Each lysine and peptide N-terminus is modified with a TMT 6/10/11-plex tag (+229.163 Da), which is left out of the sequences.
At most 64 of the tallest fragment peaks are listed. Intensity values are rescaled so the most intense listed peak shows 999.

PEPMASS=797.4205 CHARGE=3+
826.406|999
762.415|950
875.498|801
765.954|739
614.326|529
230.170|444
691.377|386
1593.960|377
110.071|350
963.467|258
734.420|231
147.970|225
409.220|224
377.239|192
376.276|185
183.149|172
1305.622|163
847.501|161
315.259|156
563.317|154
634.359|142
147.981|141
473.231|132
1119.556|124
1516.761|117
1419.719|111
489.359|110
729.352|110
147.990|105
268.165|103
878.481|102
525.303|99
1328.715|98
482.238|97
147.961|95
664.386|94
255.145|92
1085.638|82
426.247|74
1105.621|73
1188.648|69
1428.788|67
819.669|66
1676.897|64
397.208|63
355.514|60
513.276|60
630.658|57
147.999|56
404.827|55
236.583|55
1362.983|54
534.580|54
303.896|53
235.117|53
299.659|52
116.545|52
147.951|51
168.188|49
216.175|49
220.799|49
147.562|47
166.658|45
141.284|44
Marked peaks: {"H immonium": 110.07, "whole tag": 230.17, "int(HP)": 235.12, "y2-NH3": 255.15, "int(PIG)": 268.17, "b1": 377.24, "int(PIGE)": 397.21, "y4-NH3": 409.22, "y4": 426.25, "y9-H2O 2+": 473.23, "y9 2+": 482.24, "y5": 513.28, "b2": 563.32, "y6": 614.33, "b3": 634.36, "b4": 691.38, "y7": 729.35, "a5": 734.42, "b5": 762.42, "y8": 826.41, "a6": 847.50, "b6": 875.50, "y9": 963.47, "b8": 1085.64, "y11": 1119.56, "y13": 1305.62, "b11": 1328.72}
Best hit: FWAGALPIGEGVHPDTSPGPR
P(correct): 99%
PTMs: only the fixed ones; Calculated mass: 2389.2382 Da; Mass error: +0.6 ppm; Explained intensity: 64%; Bond coverage: 15 of 20; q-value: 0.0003; Protein match: Arf-GAP with Rho-GAP domain, ANK repeat and PH domain-containing protein 3 (ARAP3, A0A8C0RAT6); Protein positions: 626-646; Order not fixed by the main ion series: P7-I8, G9-E10, P18-R21

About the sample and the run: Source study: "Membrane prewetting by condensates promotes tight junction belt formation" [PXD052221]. The sample comes from Canis lupus familiaris. Sample conditions: strain: MDCK-II. enzyme=trypsin. Measured on Orbitrap Fusion Lumos.